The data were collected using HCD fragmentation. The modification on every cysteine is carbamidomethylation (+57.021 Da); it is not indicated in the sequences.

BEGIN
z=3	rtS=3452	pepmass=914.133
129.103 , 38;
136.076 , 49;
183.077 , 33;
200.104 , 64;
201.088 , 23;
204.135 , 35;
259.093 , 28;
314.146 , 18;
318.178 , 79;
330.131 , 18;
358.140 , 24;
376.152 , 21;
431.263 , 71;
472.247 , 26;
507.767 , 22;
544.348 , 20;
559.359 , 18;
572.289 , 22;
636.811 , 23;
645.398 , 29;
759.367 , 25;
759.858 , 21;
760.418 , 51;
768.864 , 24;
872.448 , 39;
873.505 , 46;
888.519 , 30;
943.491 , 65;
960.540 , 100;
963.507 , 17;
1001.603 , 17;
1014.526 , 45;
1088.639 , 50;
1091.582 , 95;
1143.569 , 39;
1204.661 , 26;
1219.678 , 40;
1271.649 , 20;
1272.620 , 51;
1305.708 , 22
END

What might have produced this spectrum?
KAQNSTELAAEEYTLMSIDTIINGK, 0.99

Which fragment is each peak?
129.103: y1-H2O | 136.076: immonium Y | 183.077: internal AE-H2O | 200.104: internal AQ | 201.088: internal AE | 204.135: y2 | 259.093: internal EE | 314.146: internal AQN | 318.178: y3 | 330.131: internal AEE | 431.263: y4 | 472.247: b9 2+ | 507.767: b10 2+ | 544.348: y5 | 572.289: b11 2+ | 636.811: b12 2+ | 645.398: y6 | 759.367: b7 | 759.858: b14-H2O 2+ | 760.418: y7 | 768.864: b14 2+ | 872.448: b8 | 873.505: y8 | 943.491: b9 | 960.540: y9 | 1014.526: b10 | 1091.582: y10 | 1143.569: b11 | 1204.661: y11 | 1272.620: b12 | 1305.708: y12

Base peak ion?
m/z 960.540 corresponds to y9, i.e. the last 9 residues (SIDTIINGK), charge 1+.

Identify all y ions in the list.
y2, y3, y4, y5, y6, y7, y8, y9, y10, y11 and y12.

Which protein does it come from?
Glutamate--cysteine ligase catalytic subunit (GCLC, P48506), residues 503 to 527.